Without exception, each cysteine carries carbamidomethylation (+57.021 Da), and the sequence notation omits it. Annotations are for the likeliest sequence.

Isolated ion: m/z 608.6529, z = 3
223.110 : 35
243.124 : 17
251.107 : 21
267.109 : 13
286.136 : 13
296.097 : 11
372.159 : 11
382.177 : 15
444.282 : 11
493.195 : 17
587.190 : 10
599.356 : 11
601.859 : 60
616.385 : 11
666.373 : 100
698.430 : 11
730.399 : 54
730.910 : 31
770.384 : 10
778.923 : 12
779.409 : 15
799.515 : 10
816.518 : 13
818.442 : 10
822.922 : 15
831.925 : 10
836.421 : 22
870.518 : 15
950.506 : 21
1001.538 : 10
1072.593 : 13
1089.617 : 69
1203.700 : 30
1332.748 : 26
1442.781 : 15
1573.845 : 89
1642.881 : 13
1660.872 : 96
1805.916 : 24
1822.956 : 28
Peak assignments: y_5 = 616.385, y_7 +TV = 816.518, y_8^2+ +A = 444.282, y_10 +AM = 1089.617, y_11^2+ +I = 601.859, y_12^2+ +E = 666.373, y_13^2+ +Q = 730.399, y_14 +N = 1573.845, y_15 +S = 1660.872, b_2 +YS = 251.107, b_4 +NQ = 493.195, y_5-NH3 = 599.356, y_6-NH3 = 698.430, y_8-NH3 = 870.518, y_9-NH3 = 1001.538, y_10-NH3 = 1072.593, y_13-NH3 = 1442.781, y_14-NH3^2+ = 778.923, y_15-H2O = 1642.881, a_2 = 223.110
Matches:
- YSNQEIAMATVTALRR 0.99
Formula: C77H130N24O25S
Share of listed intensity explained: 67%
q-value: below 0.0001
Residues whose order the peaks leave open: A7-M8, T10-V11, T12-R16

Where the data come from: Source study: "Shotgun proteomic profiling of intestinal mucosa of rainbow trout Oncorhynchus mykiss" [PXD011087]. In terms of species, the sample is from Oncorhynchus mykiss. Conditions of this sample: material: posterior intestinal mucosa; treatment: mock exposure (sterile tryptic soya broth); time: 3 days post exposure; extract: FASP tryptic digest. Proteolysis: trypsin. Measurements were performed with TripleTOF 5600 as the instrument.